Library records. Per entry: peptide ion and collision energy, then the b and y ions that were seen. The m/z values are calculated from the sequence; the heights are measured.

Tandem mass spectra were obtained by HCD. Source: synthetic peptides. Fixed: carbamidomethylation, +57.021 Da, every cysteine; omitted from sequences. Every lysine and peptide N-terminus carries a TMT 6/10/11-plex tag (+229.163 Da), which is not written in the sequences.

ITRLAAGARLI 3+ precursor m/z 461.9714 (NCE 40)
132.102 27 y(1)+
245.186 14 y(2)+
300.705 68 b(3)++
343.254 80 b(1)+
357.247 5 b(4)++
392.766 14 b(5)++
401.287 5 y(3)+
428.284 14 b(6)++
444.302 41 b(2)+
456.795 59 b(7)++
470.806 9 y(9)++
472.324 9 y(4)+
492.314 68 b(8)++
521.330 29 y(10)++
529.346 82 y(5)+
600.383 100 y(6)+
671.420 100 y(7)+
784.504 43 y(8)+
912.583 4 b(7)+
983.620 7 b(8)+

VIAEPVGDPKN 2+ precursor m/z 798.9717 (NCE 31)
329.239 21 b(1)+
442.323 18 b(2)+
478.274 1 y(7)++
513.360 16 b(3)+
587.371 100 y(3)+
642.402 50 b(4)+
702.398 2 y(4)+
732.945 11 b(10)++
739.455 3 b(5)+
759.420 7 y(5)+
838.524 6 b(6)+
858.488 2 y(6)+
895.545 2 b(7)+
955.541 27 y(7)+
1010.572 60 b(8)+
1084.584 4 y(8)+
1155.621 8 y(9)+
1268.705 8 y(10)+

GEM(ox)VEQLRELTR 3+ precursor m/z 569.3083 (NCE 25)
175.119 78 y(1)+
276.167 8 y(2)+
389.251 30 y(3)+
394.243 5 y(6)++
416.234 17 b(2)+
458.272 100 y(7)++
518.293 14 y(4)+
522.793 6 y(8)++
572.328 7 y(9)++
594.816 10 b(8)++
645.845 28 y(10)++
659.337 34 b(9)++
662.338 24 b(4)+
715.879 25 b(10)++
766.403 97 b(11)++
791.381 37 b(5)+
919.439 9 b(6)+

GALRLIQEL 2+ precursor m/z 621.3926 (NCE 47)
132.102 38 y(1)+
261.145 2 y(2)+
287.192 36 b(1)+
314.211 88 b(4)++
358.229 100 b(2)+
370.753 11 b(5)++
389.203 4 y(3)+
427.295 9 b(6)++
471.313 62 b(3)+
491.324 7 b(7)++
555.845 2 b(8)++
627.414 4 b(4)+
771.472 4 y(6)+
853.582 2 b(6)+